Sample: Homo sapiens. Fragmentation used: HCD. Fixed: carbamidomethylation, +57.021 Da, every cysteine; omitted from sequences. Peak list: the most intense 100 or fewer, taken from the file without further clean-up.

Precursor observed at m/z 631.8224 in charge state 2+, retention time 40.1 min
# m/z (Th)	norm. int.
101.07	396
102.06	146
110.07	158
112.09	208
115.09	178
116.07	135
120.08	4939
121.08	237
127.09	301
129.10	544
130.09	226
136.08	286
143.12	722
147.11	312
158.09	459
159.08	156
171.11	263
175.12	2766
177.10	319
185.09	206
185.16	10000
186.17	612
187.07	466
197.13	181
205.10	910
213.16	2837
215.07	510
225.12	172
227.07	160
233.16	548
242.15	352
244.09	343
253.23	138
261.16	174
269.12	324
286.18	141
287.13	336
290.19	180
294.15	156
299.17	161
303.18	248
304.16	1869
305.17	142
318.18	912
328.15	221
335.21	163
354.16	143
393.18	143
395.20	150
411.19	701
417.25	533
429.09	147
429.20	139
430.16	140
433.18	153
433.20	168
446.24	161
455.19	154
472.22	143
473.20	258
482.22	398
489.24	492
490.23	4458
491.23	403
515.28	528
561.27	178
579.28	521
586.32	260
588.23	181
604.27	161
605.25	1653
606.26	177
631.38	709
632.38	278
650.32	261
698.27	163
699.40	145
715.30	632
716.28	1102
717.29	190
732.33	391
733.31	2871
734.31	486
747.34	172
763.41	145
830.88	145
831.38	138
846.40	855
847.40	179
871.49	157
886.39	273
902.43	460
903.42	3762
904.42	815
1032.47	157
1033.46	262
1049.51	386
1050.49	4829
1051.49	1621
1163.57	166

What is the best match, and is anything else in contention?
  VIFGIQDGEQ(deam)R: 99%

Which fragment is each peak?
185.16 is a2 | 120.08 is F immonium | 1050.49 is y9 | 490.23 is y4 | 903.42 is y8 | 733.31 is y6 | 213.16 is b2 | 175.12 is y1 | 304.16 is y2 | 605.25 is y5 | 1051.49 is y9 iso1 | 716.28 is y6-17 | 318.18 is internal IFG | 205.10 is internal FG | 846.40 is y7 | 904.42 is y8 iso1 | 143.12 is internal GI-28 | 715.30 is y6-18 | 186.17 is a2 iso1 | 233.16 is internal IF-28 | 417.25 is b4 | 734.31 is y6 iso1 | 187.07 is internal GE | 158.09 is y1-17 | 491.23 is y4 iso1 | 101.07 is Q immonium | 242.15 is internal IQ | 244.09 is internal QD | 287.13 is y2-17 | 177.10 is internal FG-28 | 886.39 is y8-17 | 171.11 is internal GI | 1033.46 is y9-17 | 473.20 is y4-17 | 121.08 is F immonium iso1 | 112.09 is R-17 immonium | 717.29 is y6-17 iso1 | 588.23 is y5-17 | 847.40 is y7 iso1 | 606.26 is y5 iso1 | 261.16 is internal IF | 433.20 is y3 | 1163.57 is y10 | 299.17 is internal GIQ | 446.24 is internal FGIQ | 1032.47 is y9-18 | 159.08 is internal GE-28 | 102.06 is E immonium | 472.22 is y4-18 | 305.17 is y2 iso1 | 430.16 is internal QDGE

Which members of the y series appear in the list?
y1, y2, y3, y4, y5, y6, y7, y8, y9 and y10.

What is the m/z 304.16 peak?
What appears at m/z 304.16 is y2, namely the last 2 residues (QR), charge 1+.

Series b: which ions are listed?
b2 and b4.

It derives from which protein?
Complement C3 (C3, P01024), residues 271 to 281.